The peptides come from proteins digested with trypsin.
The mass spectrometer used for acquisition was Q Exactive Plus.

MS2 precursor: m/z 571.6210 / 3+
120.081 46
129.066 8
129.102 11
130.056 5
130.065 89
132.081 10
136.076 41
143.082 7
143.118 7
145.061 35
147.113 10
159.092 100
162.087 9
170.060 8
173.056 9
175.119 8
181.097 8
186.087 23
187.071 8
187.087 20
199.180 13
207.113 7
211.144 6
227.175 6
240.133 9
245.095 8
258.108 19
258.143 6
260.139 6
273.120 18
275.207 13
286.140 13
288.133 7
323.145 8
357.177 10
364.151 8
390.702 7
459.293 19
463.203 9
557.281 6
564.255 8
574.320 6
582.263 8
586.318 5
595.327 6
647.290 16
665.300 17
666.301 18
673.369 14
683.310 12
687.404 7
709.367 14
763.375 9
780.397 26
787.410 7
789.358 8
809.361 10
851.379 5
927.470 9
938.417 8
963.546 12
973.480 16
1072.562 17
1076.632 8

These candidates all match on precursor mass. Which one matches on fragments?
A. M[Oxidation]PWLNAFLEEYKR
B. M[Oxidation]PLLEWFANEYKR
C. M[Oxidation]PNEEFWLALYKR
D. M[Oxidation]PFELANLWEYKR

M[Oxidation]PLLEWFANEYKR, listed as B. Count of matched b and y ions: 3 for A, 8 for B, 2 for C and 3 for D.

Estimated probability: 0.99
Assignments: {"175.119": "y1", "595.327": "y4", "709.367": "y5", "780.397": "y6", "390.702": "y6^2", "927.470": "y7", "557.281": "y8^2", "245.095": "b2", "763.375": "y6-17", "181.097": "b2-64", "120.081": "imm. F", "136.076": "imm. Y", "159.092": "imm. W"}